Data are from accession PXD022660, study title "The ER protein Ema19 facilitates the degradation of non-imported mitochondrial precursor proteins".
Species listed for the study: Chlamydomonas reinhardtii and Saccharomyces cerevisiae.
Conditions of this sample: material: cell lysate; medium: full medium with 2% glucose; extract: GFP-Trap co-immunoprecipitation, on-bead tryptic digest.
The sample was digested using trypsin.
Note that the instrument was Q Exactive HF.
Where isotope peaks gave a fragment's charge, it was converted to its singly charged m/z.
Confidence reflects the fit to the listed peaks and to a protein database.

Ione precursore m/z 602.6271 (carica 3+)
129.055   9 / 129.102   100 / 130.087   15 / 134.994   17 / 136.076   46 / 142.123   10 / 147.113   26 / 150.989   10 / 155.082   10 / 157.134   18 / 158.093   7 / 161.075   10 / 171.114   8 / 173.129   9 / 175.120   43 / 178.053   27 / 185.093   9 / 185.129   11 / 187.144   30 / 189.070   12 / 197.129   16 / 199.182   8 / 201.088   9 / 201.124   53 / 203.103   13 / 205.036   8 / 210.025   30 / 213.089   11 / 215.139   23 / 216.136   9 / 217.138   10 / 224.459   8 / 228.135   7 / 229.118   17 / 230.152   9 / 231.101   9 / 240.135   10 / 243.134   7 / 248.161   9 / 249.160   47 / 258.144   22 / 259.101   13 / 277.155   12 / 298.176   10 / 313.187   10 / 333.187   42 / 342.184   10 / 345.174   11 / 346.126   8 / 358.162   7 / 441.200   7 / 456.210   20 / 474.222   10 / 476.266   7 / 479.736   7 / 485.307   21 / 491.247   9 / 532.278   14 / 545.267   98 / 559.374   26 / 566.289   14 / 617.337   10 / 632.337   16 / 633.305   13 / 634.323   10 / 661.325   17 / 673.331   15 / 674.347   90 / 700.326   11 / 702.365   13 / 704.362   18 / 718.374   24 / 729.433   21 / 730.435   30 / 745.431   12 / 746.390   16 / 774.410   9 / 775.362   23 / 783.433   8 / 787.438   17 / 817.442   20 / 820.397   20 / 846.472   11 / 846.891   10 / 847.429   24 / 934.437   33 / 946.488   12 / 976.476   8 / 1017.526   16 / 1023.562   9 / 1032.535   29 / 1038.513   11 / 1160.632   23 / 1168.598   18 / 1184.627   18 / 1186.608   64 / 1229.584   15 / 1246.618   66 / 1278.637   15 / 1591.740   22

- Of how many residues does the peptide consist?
  Residues: 16.

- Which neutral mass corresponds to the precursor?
  By the relation M = (m/z − 1.00728) × 3, M is 1804.859 Da.

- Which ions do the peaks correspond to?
  m/z 175.12: y1 +R
m/z 333.19: y3 +TG
m/z 545.27: y5 +PD
m/z 673.33: y6 +Q
m/z 820.40: y7 +F
m/z 934.44: y8 +N
m/z 1246.62: y11 +PSK
m/z 1591.74: y14 +TED
m/z 846.89: y15++ +T
m/z 215.14: b2 +IT
m/z 158.09: y1-NH3
m/z 566.29: y10-H2O++
m/z 1229.58: y11-NH3
m/z 197.13: b2-H2O
m/z 298.18: b3-H2O
m/z 187.14: a2
m/z 313.19: internal PSK
m/z 346.13: internal TED

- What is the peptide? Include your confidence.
  1) ITTEDPSKNFQPDTGR 99%

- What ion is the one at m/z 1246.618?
  mz=1246.618; ion=y11; description=the last 11 residues (PSKNFQPDTGR), charge 1+